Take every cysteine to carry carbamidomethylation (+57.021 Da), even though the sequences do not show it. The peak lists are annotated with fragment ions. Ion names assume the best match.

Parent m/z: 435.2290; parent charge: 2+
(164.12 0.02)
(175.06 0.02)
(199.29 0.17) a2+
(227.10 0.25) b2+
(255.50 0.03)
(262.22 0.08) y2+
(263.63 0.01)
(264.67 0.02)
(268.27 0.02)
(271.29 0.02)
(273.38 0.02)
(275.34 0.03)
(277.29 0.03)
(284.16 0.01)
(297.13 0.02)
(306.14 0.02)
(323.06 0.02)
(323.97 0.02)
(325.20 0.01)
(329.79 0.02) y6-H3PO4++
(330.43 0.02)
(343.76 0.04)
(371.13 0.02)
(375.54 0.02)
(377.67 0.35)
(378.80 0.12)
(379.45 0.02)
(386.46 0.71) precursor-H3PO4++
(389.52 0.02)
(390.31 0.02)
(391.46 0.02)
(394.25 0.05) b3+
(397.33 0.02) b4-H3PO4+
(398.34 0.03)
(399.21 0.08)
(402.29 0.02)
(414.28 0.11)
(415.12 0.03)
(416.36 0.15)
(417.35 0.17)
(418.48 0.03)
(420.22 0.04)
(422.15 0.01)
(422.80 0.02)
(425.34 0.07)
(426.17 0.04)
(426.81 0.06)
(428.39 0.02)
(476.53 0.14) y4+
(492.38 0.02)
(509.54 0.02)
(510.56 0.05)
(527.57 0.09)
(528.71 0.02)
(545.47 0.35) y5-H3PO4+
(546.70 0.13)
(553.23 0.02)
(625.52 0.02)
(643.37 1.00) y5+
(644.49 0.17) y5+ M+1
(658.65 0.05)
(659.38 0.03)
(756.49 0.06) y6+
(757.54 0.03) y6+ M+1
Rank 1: ILS(ph)TLSR, 95%
Molecular formula: C34H65N10O14P | Calculated mass: 868.4419 Da | Precursor error: +1.7 ppm | Intensity explained: 57% | From protein: Soluble inorganic pyrophosphatase 3 (PPA3, O82793) | Organism: Arabidopsis thaliana | Neutral mass: 868.443 Da | Order not shown by the fragments: T4-L5, S6-R7

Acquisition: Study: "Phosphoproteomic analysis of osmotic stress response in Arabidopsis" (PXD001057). This one is from Arabidopsis thaliana. Sample conditions: strain: Columbia-0; genotype: wild type; time: 10 d growth, 5 min treatment; medium: modified Murashige and Skoog liquid medium with 1% sucrose; extract: soluble fraction, phosphopeptides enriched by TiO2; fraction: SCX fraction 5. Data acquired on LTQ Orbitrap. Fragment m/z values are accurate only to about 0.5.